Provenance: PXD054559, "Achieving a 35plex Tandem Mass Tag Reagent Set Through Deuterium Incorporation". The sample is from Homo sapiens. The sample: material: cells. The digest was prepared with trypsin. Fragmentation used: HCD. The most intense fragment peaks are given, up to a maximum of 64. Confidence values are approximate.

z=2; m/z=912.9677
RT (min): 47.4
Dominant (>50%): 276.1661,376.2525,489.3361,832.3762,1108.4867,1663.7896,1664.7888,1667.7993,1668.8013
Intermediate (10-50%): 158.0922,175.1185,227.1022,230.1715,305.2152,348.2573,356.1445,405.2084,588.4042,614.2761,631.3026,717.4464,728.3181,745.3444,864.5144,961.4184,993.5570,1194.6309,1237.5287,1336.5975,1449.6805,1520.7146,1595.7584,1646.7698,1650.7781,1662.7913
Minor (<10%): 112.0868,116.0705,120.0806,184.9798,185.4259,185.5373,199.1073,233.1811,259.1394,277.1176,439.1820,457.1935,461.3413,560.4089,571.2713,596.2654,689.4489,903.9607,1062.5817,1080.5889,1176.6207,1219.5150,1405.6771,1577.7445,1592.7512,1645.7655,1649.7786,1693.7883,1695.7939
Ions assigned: y1 +R = 175.12, y2 +T = 276.17, y3 +E = 405.21, y5 +PE = 631.30, y6 +N = 745.34, y7 +S = 832.38, y8 +E = 961.42, y9 +F = 1108.49, y10 +E = 1237.53, y11 +V = 1336.60, y12 +L = 1449.68, b1 +(+304.21)-A = 376.25, b2 +L = 489.34, b3 +V = 588.40, b4 +E = 717.45, b5 +F = 864.51, b6 +E = 993.56, b7 +S = 1080.59, b8 +N = 1194.63, y1-NH3 = 158.09, y2-NH3 = 259.14, y5-NH3 = 614.28, y6-NH3 = 728.32, y10-H2O = 1219.52, b7-H2O = 1062.58, b8-H2O = 1176.62, a1 = 348.26, a2 = 461.34, a3 = 560.41, a4 = 689.45, precursor-H2O 2+ = 903.96, internal PE-CO = 199.11, internal PE = 227.10, internal EF = 277.12, internal PEE = 356.14, internal PEET = 457.19, imm. R-NH3 = 112.09, imm. F = 120.08, cleaved tag = 305.22
Candidate sequences:
* (+304.21)-ALVEFESNPEETR | 99%
Calculated mass: 1823.9226 Da
Bonds covered: 11 of 12
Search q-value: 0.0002
Protein match: Coiled-coil domain-containing protein 86 (CCDC86, Q9H6F5)
Protein positions: 31-43
Measured neutral mass: 1823.921 Da